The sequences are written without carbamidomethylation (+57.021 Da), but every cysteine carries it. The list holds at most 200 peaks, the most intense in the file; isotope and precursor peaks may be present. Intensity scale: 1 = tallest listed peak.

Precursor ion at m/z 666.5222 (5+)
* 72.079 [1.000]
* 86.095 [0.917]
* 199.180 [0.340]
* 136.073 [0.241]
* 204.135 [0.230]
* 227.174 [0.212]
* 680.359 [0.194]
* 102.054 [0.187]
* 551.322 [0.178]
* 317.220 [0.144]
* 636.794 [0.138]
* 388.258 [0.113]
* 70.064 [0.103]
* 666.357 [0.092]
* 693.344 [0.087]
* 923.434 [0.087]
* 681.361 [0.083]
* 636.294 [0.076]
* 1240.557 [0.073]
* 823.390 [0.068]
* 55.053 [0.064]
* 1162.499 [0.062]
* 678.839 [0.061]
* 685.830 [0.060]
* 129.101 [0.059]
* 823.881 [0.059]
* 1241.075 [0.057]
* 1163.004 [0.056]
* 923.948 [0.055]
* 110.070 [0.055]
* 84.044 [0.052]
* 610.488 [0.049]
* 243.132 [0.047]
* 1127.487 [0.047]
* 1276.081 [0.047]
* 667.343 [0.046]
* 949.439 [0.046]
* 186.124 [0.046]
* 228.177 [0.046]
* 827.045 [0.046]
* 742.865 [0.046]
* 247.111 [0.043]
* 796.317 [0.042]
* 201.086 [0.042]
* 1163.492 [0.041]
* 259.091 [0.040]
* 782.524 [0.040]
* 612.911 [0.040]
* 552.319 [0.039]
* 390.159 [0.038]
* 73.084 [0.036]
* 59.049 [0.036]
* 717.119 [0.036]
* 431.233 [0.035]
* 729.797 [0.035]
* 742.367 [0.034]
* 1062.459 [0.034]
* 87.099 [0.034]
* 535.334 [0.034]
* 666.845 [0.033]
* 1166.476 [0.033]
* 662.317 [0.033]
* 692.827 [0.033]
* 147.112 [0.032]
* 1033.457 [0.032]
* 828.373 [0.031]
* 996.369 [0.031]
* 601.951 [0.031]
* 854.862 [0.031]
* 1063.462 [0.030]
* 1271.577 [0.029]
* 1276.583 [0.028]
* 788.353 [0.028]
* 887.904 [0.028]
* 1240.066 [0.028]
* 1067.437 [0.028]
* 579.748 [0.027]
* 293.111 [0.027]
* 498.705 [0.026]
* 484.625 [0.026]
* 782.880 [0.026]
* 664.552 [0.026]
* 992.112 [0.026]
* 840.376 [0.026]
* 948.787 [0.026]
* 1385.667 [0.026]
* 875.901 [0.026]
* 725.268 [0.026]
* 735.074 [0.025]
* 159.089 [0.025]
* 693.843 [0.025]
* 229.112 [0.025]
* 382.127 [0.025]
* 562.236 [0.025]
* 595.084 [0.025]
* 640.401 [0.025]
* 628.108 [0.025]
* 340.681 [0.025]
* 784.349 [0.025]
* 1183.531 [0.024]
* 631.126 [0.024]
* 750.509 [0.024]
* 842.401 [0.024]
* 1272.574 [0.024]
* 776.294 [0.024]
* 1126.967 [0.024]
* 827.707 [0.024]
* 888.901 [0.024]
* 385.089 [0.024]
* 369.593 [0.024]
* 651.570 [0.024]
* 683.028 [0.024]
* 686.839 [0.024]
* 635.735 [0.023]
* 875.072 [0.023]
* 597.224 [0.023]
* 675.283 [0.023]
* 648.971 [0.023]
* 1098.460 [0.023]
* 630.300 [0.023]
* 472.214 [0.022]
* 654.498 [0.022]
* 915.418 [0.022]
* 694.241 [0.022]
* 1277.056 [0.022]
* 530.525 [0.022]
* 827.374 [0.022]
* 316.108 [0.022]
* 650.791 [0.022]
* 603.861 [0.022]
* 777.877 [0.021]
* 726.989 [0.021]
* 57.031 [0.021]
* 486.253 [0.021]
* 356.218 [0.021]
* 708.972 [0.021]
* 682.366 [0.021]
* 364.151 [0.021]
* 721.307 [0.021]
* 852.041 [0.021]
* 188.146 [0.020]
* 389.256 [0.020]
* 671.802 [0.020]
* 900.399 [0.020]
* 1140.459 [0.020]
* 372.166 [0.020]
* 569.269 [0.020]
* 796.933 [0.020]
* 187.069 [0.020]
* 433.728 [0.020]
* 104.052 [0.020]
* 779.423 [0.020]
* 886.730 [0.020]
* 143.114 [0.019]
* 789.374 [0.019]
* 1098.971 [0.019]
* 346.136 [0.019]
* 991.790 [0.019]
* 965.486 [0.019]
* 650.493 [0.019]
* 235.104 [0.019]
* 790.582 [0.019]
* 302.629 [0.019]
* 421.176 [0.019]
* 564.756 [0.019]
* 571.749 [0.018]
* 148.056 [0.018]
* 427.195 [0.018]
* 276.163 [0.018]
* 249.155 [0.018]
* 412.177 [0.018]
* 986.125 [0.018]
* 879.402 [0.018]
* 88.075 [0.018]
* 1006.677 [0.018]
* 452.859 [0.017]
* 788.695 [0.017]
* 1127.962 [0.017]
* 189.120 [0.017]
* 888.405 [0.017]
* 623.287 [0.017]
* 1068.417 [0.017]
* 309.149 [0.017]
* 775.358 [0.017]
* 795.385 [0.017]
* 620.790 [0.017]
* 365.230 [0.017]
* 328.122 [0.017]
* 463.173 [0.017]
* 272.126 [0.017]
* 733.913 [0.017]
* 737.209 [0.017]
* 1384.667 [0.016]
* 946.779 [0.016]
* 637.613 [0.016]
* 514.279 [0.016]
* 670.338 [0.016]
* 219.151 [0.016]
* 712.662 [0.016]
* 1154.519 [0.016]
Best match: ILEEGEEARDELVAEAEDHIDDAVEYAIGK (90%)
PTMs: none
Error: +3.5 ppm
Matched intensity: 56%
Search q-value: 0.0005
Source protein: ATP synthase subunit H (atpH, I3R1C5)
Observed mass: 3327.575 Da
Ion assignments: imm(V) = 72.079, imm(V) isotope = 73.084, imm(E-H2O) = 84.044, imm(L/I) = 86.095, imm(L/I) isotope = 87.099, imm(E) = 102.054, imm(H) = 110.070, y1-H2O = 129.101, imm(Y) = 136.073, y1 = 147.112, y2-H2O = 186.124, a2 = 199.180, internal-EA = 201.086, y2 = 204.135, b2 = 227.174, b2 isotope = 228.177, internal-EE = 259.091, internal-AEA = 272.126, y5++ = 276.163, internal-EY = 293.111, y3 = 317.220, y6++ = 340.681, b3 = 356.218, internal-EYA = 364.151, y4 = 388.258, internal-EARD = 472.214, y5 = 551.322, b11++ = 636.294, y18+++ = 648.971, y6 = 680.359, y6 isotope = 681.361, y6 2nd isotope = 682.366, b12++ = 692.827, b19+++ = 712.662, b13++ = 742.367, b13++ isotope = 742.865, b14++ = 777.877, y7 = 779.423, y15++ = 823.390, b22+++ = 827.045, b22+++ isotope = 827.374, b22+++ 2nd isotope = 827.707, b15++ = 842.401, y16-NH3++ = 879.402, y16++ = 887.904, y16++ isotope = 888.405, y16++ 2nd isotope = 888.901, y17++ = 923.434, y26+++ = 948.787, y9 = 965.486, y27+++ = 991.790, b22++ = 1240.066, b11 = 1271.577, b11 isotope = 1272.574, b12 = 1384.667, y25-NH3++ = 1385.667

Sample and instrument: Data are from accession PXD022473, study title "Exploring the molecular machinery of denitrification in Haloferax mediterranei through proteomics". Derived from Haloferax mediterranei ATCC 33500. Recorded for this sample: strain: R-4 (ATCC 33500); material: membrane fraction (detergent micelles); genotype: wild type; treatment: anaerobic with 50 mM nitrate (denitrifying); time: 6 days anaerobic incubation; medium: 20% salt water with 0.5% yeast extract; extract: Triton X-100 solubilised membrane proteins; method: reversed-phase peptide LC, positive ESI QTOF, Auto MS/MS. Proteolysis was carried out with trypsin. Acquired with CID fragmentation.